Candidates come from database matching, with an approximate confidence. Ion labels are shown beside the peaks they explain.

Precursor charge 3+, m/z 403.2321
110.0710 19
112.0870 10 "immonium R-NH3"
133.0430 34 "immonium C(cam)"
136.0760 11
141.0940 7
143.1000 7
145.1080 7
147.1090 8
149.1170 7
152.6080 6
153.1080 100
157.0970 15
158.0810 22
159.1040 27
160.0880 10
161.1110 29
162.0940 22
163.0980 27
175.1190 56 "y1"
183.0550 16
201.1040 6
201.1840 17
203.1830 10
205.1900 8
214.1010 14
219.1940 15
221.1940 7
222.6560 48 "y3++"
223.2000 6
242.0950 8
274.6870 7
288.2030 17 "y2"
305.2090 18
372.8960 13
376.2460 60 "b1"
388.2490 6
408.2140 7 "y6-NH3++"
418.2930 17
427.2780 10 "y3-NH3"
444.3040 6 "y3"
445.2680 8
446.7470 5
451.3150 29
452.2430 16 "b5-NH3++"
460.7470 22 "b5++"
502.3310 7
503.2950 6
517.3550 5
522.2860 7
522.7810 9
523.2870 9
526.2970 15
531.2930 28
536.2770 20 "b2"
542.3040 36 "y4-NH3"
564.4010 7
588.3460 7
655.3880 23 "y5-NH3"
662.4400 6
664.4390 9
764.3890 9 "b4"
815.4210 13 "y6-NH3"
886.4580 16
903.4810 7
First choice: [iTRAQ8plex]-AC[Carbamidomethyl]LDRLR, probability 0.98
Theoretical neutral mass: 1206.6810 Da | Mass error: -5.4 ppm | Intensity explained: 37% | Cleavages seen: 5 of 6 | Order not fixed by the main ion series: L3-D4

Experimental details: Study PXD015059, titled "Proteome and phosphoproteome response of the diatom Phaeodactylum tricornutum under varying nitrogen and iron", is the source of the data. Sample from Phaeodactylum tricornutum. Sample details: material: cells. Digestion: trypsin. The instrument was LTQ Orbitrap Velos.